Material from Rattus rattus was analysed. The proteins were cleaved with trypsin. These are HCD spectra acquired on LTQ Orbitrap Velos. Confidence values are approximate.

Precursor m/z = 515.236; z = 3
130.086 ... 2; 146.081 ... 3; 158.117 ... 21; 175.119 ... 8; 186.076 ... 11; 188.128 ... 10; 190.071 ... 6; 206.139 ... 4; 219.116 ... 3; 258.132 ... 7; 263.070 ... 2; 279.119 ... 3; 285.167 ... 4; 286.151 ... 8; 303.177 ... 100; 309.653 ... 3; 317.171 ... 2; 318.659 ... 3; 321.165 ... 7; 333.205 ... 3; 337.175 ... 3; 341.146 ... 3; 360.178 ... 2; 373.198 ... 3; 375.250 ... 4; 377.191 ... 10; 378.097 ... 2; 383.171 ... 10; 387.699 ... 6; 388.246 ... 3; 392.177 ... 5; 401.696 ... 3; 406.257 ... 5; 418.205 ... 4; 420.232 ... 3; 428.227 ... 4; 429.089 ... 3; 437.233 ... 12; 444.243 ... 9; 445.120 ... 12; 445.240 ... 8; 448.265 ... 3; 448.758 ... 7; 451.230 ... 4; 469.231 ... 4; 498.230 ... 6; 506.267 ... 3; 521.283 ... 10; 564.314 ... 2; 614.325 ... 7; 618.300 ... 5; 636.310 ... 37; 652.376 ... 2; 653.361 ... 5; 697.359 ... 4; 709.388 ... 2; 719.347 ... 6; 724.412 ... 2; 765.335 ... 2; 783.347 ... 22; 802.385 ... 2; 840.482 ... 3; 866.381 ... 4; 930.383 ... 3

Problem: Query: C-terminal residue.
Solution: R = arginine.

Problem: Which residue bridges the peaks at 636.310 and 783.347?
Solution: The step is 147.037; methionine (M) with oxidation has residue mass 147.035 and matches it.

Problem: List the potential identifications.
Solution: (itraq8)-TDDM(ox)M(ox)VPDQR 0.90

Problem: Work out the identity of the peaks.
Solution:
y1: 175.119
y4++: 258.132
internal DM(ox): 263.070
y2-H2O: 285.167
y2-NH3: 286.151
y2: 303.177
internal PDQ: 341.146
internal DDM(ox): 378.097
b1: 406.257
y3: 418.205
y4-NH3: 498.230
b2: 521.283
y5: 614.325
b3-H2O: 618.300
b3: 636.310
y6-CH4SO: 697.359
b4-CH4SO: 719.347
b4-H2O: 765.335
b4: 783.347
b5-CH4SO: 866.381
b5: 930.383

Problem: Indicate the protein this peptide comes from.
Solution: AT-rich interaction domain 1B (Arid1b, A0ABK0M6J6, Rattus norvegicus), residues 1612 to 1621 (other genes whose proteins hold it: 2).